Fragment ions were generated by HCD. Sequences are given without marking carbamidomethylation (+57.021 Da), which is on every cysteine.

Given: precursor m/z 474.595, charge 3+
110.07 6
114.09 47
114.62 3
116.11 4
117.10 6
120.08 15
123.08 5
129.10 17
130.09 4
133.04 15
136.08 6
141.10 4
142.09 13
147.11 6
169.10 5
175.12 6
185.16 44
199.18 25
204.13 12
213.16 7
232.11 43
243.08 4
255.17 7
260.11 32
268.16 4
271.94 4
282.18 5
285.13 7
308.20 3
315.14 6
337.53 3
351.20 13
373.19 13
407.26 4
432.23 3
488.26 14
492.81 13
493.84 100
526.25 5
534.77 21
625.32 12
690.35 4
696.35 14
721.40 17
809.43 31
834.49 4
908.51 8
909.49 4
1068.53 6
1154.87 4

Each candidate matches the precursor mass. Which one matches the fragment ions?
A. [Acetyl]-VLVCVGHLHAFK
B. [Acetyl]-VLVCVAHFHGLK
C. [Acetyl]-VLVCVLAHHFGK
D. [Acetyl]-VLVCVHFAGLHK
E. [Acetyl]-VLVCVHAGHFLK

Which one? C, [Acetyl]-VLVCVLAHHFGK. For the b and y ions, the match counts are 7 for A, 7 for B, 12 for C, 7 for D and 9 for E.

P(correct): 99%
Peak identities: a1 = 114.09 | y7 = 809.43 | y9^2 = 534.77 | y1-H2O = 129.10 | C(cam) immonium = 133.04 | F immonium = 120.08 | y6 = 696.35 | y4 = 488.26 | y3 = 351.20 | internal LVC = 373.19 | b1 = 142.09 | y5 = 625.32 | y2 = 204.13 | y8 = 908.51 | b2 = 255.17 | y9 = 1068.53 | y1 = 147.11 | H immonium = 110.07 | y9-NH3^2 = 526.25 | y1-NH3 = 130.09